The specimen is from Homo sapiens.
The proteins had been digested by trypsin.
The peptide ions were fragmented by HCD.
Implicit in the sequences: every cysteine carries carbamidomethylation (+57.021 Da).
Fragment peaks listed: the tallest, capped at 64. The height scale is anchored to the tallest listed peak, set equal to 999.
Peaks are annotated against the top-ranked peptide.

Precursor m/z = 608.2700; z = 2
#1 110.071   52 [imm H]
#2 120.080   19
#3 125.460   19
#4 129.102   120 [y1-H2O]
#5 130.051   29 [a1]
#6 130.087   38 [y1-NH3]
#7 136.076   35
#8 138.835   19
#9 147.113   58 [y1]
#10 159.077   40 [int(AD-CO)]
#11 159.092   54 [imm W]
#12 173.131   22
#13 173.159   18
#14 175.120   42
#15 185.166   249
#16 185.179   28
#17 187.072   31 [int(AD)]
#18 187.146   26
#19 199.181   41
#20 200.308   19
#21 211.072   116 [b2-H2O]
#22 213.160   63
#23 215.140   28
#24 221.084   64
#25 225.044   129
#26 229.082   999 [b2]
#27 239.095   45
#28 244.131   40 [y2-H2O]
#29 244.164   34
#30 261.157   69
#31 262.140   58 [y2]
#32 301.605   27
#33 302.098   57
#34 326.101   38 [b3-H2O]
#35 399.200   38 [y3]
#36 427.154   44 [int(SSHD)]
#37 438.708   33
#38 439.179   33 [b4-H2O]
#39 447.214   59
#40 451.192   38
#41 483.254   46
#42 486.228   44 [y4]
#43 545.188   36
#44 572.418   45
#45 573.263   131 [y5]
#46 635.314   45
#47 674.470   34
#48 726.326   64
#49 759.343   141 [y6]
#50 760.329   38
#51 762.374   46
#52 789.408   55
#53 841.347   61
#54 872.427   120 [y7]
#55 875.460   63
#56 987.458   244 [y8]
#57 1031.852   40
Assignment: (+42.01)-DADLWSSHDK - very high
Elemental formula: C52H74N14O20
Calculated mass: 1214.5204 Da
Precursor mass error: +4.2 ppm
Backbone bonds with an ion: 8 of 9
Taxon: Homo sapiens
Order not shown by the fragments: D1-A2